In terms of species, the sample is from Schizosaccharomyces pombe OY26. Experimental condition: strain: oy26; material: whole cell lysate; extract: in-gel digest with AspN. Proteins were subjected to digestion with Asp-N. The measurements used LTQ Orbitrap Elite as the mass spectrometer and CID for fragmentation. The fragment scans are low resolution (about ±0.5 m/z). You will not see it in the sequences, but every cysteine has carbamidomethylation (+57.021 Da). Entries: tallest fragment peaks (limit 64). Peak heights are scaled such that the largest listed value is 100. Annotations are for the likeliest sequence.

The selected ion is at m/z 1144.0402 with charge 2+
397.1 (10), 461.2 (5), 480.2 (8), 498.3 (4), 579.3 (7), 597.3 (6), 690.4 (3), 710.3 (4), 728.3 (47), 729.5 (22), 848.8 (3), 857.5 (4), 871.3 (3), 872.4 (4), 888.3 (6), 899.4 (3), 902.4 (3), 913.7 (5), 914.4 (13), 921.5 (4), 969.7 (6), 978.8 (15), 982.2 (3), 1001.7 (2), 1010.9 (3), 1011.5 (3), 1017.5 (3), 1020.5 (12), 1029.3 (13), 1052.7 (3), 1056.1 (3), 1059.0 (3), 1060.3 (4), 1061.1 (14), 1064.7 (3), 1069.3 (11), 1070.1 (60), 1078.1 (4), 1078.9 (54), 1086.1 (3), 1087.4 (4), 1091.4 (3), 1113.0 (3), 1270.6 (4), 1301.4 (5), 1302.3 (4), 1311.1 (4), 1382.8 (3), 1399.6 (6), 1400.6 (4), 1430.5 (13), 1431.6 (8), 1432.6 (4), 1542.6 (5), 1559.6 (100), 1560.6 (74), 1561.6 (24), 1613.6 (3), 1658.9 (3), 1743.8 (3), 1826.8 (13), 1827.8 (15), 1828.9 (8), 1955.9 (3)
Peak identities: y4+ at 461.2 | y7+ at 728.3 | y11+ at 1270.6 | y12+ at 1399.6 | b7+ at 888.3 | b8+ at 1017.5 | b10+ at 1301.4 | b11+ at 1430.5 | b12+ at 1559.6 | b15+ at 1826.8 | b15++ at 914.4 | b16++ at 978.8 | b17++ at 1029.3 | b18++ at 1078.9 | y7-H2O+ at 710.3 | b7-NH3+ at 871.3 | b12-NH3+ at 1542.6 | b10+ isotope at 1302.3 | y12+ isotope at 1400.6 | b11+ isotope at 1431.6 | b12+ isotope at 1560.6 | b15+ isotope at 1827.8
Sequence: DTEEWNLEQREEPGIETVL
Reliability: near certain
Mods: none
Calculated monoisotopic mass: 2286.0652 Da
Error: +0.3 ppm
Species: Schizosaccharomyces pombe
Neutral mass: 2286.066 Da